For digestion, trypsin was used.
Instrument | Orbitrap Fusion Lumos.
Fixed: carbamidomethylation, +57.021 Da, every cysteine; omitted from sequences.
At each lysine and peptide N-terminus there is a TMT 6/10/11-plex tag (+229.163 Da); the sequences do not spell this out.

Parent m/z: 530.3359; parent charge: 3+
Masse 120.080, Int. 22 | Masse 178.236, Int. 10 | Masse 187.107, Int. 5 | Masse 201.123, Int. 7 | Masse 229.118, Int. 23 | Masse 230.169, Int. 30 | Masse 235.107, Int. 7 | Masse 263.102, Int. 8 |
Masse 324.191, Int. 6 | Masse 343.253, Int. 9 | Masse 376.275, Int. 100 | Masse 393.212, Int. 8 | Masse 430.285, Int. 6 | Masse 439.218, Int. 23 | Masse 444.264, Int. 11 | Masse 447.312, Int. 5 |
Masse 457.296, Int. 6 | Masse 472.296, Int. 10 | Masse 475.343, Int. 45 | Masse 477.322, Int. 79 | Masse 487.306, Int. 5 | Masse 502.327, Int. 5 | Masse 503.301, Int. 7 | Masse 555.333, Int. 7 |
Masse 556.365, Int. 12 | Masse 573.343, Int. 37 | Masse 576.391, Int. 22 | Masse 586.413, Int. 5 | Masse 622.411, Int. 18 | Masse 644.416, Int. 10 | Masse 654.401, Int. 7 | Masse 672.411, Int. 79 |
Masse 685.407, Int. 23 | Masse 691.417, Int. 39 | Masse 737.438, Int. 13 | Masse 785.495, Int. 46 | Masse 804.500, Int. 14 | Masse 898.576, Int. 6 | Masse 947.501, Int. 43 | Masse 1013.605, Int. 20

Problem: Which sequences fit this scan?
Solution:
#1 LETVILDVTK, 0.99

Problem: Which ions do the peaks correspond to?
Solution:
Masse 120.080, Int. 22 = ? | Masse 178.236, Int. 10 = ? | Masse 187.107, Int. 5 = ? | Masse 201.123, Int. 7 = internal-TV | Masse 229.118, Int. 23 = internal-LD | Masse 230.169, Int. 30 = whole tag | Masse 235.107, Int. 7 = ? | Masse 263.102, Int. 8 = ? |
Masse 324.191, Int. 6 = ? | Masse 343.253, Int. 9 = b1 | Masse 376.275, Int. 100 = y1 | Masse 393.212, Int. 8 = ? | Masse 430.285, Int. 6 = ? | Masse 439.218, Int. 23 = ? | Masse 444.264, Int. 11 = ? | Masse 447.312, Int. 5 = ? |
Masse 457.296, Int. 6 = ? | Masse 472.296, Int. 10 = b2 | Masse 475.343, Int. 45 = ? | Masse 477.322, Int. 79 = y2 | Masse 487.306, Int. 5 = ? | Masse 502.327, Int. 5 = ? | Masse 503.301, Int. 7 = ? | Masse 555.333, Int. 7 = b3-H2O |
Masse 556.365, Int. 12 = ? | Masse 573.343, Int. 37 = b3 | Masse 576.391, Int. 22 = y3 | Masse 586.413, Int. 5 = ? | Masse 622.411, Int. 18 = ? | Masse 644.416, Int. 10 = a4 | Masse 654.401, Int. 7 = b4-H2O | Masse 672.411, Int. 79 = b4 |
Masse 685.407, Int. 23 = ? | Masse 691.417, Int. 39 = y4 | Masse 737.438, Int. 13 = ? | Masse 785.495, Int. 46 = b5 | Masse 804.500, Int. 14 = y5 | Masse 898.576, Int. 6 = b6 | Masse 947.501, Int. 43 = ? | Masse 1013.605, Int. 20 = b7

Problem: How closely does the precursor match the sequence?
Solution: By calculation the m/z is 530.3357, which means an error of +0.4 ppm.

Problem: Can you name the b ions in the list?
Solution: b1, b2, b3, b4, b5, b6 and b7.

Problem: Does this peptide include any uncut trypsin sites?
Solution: Zero.

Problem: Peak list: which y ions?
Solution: y1, y2, y3, y4 and y5.